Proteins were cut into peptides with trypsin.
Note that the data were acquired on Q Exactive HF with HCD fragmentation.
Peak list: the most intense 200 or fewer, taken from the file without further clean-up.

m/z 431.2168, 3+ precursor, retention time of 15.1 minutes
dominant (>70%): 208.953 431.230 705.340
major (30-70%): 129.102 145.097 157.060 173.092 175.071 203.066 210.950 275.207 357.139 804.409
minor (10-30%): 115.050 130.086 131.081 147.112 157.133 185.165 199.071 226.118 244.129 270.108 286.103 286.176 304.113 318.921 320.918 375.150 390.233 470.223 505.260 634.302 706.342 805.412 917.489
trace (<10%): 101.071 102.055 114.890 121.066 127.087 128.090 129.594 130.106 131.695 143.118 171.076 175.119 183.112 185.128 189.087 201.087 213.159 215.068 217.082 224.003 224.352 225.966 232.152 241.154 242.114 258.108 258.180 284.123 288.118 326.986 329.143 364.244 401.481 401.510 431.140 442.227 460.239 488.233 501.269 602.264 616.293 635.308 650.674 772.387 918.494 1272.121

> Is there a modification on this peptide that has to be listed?
No, none to report.

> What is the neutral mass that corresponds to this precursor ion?
From (m/z − 1.00728) × 3 we get 1290.629 Da.

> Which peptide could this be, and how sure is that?
SDTAIVAEDDKK
Probability correct: 99%
Alternative assignments: none found

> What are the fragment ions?
imm. E 102.055 | y1-H2O+ 129.102 | y2-NH3++ 129.594 | y1-NH3+ 130.086 | y1-H2O+ isotope 130.106 | y1+ 147.112 | a2+ 175.071 | b2+ 203.066 | y4-H2O++ 244.129 | y2-NH3+ 258.180 | DTA-H2O internal 270.108 | y2+ 275.207 | b3-H2O+ 286.103 | TAI internal 286.176 | DTA internal 288.118 | b3+ 304.113 | b4-H2O+ 357.139 | b4+ 375.150 | y3+ 390.233 | AEDD internal 431.140 | a5+ 460.239 | b5-H2O+ 470.223 | b5+ 488.233 | y4+ 505.260 | y5-H2O+ 616.293 | y5+ 634.302 | y5+ isotope 635.308 | y6+ 705.340 | y6+ isotope 706.342 | y7+ 804.409 | y7+ isotope 805.412 | y8+ 917.489 | y8+ isotope 918.494

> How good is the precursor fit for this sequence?
We calculate m/z 431.2174, so the error is -1.4 ppm.